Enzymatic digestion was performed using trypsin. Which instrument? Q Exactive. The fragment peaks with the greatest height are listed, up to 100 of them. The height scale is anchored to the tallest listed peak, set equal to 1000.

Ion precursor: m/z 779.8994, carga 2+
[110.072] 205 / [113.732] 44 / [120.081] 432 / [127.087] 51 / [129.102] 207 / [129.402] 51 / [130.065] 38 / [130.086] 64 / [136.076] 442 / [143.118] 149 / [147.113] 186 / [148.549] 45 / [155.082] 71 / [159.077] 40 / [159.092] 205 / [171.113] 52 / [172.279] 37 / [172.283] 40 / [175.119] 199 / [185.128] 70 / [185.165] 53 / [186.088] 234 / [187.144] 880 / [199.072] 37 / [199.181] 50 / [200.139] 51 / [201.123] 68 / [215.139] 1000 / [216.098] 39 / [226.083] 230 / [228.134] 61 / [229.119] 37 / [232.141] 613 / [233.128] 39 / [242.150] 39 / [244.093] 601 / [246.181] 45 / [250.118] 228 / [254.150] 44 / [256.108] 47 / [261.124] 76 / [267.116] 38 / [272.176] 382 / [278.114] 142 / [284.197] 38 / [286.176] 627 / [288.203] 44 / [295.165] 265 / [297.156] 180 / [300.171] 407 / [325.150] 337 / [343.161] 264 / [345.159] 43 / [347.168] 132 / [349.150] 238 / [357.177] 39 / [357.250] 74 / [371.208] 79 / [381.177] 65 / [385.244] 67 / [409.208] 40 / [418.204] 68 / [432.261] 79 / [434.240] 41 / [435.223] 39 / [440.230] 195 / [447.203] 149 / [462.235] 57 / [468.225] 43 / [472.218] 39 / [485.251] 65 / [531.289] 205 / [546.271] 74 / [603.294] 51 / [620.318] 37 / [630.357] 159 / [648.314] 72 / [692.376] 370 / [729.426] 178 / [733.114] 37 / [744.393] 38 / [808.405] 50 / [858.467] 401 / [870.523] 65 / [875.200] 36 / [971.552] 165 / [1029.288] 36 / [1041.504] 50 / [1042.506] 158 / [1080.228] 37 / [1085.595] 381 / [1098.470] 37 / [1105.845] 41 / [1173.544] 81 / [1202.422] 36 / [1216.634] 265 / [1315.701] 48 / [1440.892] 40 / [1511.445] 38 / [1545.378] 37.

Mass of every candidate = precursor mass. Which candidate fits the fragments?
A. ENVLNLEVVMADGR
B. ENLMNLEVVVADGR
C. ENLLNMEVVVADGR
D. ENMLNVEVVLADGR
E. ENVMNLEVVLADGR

ENVMNLEVVLADGR (E).

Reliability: 99%
What each peak is: 175.119 [y1+]; 216.098 [a2+]; 226.083 [b2-H2O+]; 232.141 [y2+]; 244.093 [b2+]; 284.197 [internal VLA]; 325.150 [b3-H2O+]; 343.161 [b3+]; 345.159 [internal NVM]; 347.168 [y3+]; 357.177 [internal NLE]; 418.204 [y4+]; 531.289 [y5+]; 630.357 [y6+]; 729.426 [y7+]; 858.467 [y8+]; 971.552 [y9+]; 1085.595 [y10+]; 1216.634 [y11+]; 1315.701 [y12+]